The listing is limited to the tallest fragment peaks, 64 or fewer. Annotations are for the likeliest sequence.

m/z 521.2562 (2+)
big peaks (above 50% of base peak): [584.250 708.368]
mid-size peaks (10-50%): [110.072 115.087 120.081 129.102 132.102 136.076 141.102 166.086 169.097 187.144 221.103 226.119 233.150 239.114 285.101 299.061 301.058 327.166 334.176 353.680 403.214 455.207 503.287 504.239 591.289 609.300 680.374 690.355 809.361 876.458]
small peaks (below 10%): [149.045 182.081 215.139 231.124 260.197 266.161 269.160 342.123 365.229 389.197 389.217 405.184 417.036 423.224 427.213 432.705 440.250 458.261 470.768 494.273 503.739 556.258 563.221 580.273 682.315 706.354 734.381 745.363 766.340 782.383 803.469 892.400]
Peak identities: b5 584.250 | y2 233.150 | y8-H2O 876.458 | b7 809.361 | b2 285.101 | b4 455.207 | y1 132.102 | internal PQT 327.166 | b2-CH4SO 221.103 | imm(H) 110.072 | b3 342.123 | y4-H2O 440.250 | y4 458.261 | y2-H2O 215.139 | b7-CH4SO 745.363 | a4 427.213 | b7(2+) 405.184 | a5 556.258 | b8-H2O 892.400
Top hit: M(+15.99)HGLEPQTI
Match confidence: 99%
Modifications: oxidation on M1
Calculated monoisotopic mass: 1040.4961 Da
Mass error: +1.7 ppm
Matched intensity: 35%
Bonds covered: 6 of 8
From protein: Eukaryotic translation initiation factor 5B (EIF5B, O60841)
Location: 730-738
Residues whose order the peaks leave open: M1-H2, P6-Q7
Looks chimeric with: KHVEDVPAF/2 at m/z 521.27, with y1 166.086 | b2 266.161 | y3 334.176 | b3 365.229 | b4 494.273 | b5 609.300 | b6 708.368

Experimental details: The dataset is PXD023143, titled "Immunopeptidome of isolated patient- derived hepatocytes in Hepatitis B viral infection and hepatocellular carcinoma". The biological material was derived from Homo sapiens. Experimental condition: extract: HLA-I bound peptides (immunoprecipitation). No protease digestion was performed before the peptides were measured. MS/MS on Orbitrap Fusion Lumos, fragmentation by HCD.